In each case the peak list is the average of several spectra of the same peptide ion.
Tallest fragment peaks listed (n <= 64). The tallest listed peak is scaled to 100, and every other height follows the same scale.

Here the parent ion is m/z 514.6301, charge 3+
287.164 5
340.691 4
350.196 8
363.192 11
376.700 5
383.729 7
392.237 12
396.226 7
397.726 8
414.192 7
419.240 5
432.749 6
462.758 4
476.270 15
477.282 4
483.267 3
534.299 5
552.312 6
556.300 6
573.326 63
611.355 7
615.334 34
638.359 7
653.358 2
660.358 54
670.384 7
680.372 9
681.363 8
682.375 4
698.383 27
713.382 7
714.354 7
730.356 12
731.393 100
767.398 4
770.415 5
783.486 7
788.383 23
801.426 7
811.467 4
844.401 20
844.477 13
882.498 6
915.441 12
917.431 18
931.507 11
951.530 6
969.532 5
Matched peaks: 363.192 y3; 476.270 y4; 573.326 y5; 287.164 y5++; 660.358 y6; 731.393 y7; 844.477 y8; 931.507 y9; 611.355 b5; 698.383 b6; 811.467 b7; 882.498 b8; 969.532 b9; 556.300 y5-NH3; 713.382 y7-H2O; 680.372 b6-H2O; 681.363 b6-NH3; 340.691 b6-H2O++; 397.726 b7-NH3++; 432.749 b8-H2O++; 951.530 b9-H2O; 670.384 a6; 414.192 int(PTQS); 477.282 y4 isotope; 682.375 b6-NH3 isotope
Interpretation: RKPTQSIASPLSTR - 99%
Molecular formula: C65H116N22O21 | Calculated monoisotopic mass: 1540.8685 Da | Order not fixed by the main ion series: R1-Q5, S12-R14

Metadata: The origin of the sample is Zea mays. The method of fragmentation was CID.